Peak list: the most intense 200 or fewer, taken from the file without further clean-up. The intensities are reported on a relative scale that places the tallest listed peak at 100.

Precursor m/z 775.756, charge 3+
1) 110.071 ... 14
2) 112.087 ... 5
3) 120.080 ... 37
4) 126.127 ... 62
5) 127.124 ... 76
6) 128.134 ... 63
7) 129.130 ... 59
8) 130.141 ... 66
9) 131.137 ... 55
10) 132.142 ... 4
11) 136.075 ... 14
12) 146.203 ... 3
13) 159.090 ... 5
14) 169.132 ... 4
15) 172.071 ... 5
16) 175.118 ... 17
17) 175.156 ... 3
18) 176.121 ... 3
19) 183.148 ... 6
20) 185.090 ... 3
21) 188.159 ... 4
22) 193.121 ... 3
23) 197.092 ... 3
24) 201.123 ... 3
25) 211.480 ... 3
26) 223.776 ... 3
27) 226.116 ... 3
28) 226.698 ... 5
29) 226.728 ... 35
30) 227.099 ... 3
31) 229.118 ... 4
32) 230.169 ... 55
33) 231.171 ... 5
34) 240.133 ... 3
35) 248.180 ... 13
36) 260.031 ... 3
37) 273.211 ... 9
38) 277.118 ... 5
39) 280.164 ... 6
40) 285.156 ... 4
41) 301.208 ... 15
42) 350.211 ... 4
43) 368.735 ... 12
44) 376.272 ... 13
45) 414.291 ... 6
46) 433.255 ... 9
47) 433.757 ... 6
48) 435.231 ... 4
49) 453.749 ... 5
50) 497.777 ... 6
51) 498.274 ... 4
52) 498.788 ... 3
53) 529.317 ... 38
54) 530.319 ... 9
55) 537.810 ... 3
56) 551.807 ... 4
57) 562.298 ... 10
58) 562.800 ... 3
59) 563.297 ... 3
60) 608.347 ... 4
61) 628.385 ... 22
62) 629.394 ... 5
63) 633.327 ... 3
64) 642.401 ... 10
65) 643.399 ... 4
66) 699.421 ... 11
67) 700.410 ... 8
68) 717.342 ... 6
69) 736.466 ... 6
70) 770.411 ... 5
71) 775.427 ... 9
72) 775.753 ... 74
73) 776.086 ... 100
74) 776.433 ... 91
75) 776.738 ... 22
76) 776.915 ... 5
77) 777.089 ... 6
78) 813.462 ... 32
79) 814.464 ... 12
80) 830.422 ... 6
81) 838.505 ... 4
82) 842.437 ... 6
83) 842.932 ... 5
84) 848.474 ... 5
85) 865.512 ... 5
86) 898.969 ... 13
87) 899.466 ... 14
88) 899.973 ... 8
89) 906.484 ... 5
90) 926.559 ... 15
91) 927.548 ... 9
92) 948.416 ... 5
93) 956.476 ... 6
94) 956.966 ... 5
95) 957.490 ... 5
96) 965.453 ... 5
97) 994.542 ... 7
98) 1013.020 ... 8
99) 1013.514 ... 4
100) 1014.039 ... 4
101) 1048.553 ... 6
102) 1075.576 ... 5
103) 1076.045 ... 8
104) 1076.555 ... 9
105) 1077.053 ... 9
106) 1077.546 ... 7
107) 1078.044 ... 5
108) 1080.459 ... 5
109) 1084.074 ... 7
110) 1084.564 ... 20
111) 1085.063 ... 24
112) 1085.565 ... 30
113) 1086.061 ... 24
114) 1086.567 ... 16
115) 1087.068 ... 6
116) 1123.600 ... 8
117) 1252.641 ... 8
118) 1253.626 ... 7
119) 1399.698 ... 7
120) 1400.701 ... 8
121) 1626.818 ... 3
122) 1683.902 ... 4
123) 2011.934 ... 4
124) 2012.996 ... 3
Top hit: [TMT6plex]-ALDLGNLFEEEEGFK[TMT6plex]R (good)
Formula: C99[13C]8H167N23[15N]2O32 | Bonds covered: 13 of 15 | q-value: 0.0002 | Neutral mass: 2324.246 Da
Interpreted peaks: 175.118 = y1, 736.466 = y4, 368.735 = y4^2, 865.512 = y5, 433.255 = y5^2, 994.542 = y6, 497.777 = y6^2, 1123.600 = y7, 562.298 = y7^2, 1252.641 = y8, 1399.698 = y9, 1626.818 = y11, 842.437 = y12^2, 898.969 = y13^2, 956.476 = y14^2, 1013.020 = y15^2, 301.208 = b1, 414.291 = b2, 529.317 = b3, 642.401 = b4, 699.421 = b5, 813.462 = b6, 926.559 = b7, 1076.045 = b15^2, 848.474 = y5-NH3, 273.211 = a1, 775.753 = precursor^3, 172.071 = GN internal, 201.123 = LD-CO internal, 229.118 = LD internal, 277.118 = FE internal, 285.156 = LGN internal, 112.087 = immonium R-NH3, 120.080 = immonium F, 230.169 = intact tag, 126.127 = tag reporter, 127.124 = tag reporter, 128.134 = tag reporter, 129.130 = tag reporter, 130.141 = tag reporter, 131.137 = tag reporter, 132.142 = tag reporter iso1, 176.121 = y1 iso1, 231.171 = intact tag iso1, 433.757 = y5^2 iso1, 498.274 = y6^2 iso1, 530.319 = b3 iso1, 562.800 = y7^2 iso1, 563.297 = y7^2 iso2, 643.399 = b4 iso1, 776.086 = precursor^3 iso1, 776.433 = precursor^3 iso2, 814.464 = b6 iso1, 842.932 = y12^2 iso1, 899.466 = y13^2 iso1, 899.973 = y13^2 iso2, 927.548 = b7 iso1, 956.966 = y14^2 iso1, 1013.514 = y15^2 iso1, 1076.555 = b15^2 iso1, 1077.053 = b15^2 iso2, 1077.546 = b15^2 iso3, 1253.626 = y8 iso1, 1400.701 = y9 iso1

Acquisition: The origin of the sample is Arabidopsis thaliana. The sample: material: whole seedlings. For digestion, trypsin was used. Acquisition details: instrument Q Exactive, fragmentation HCD.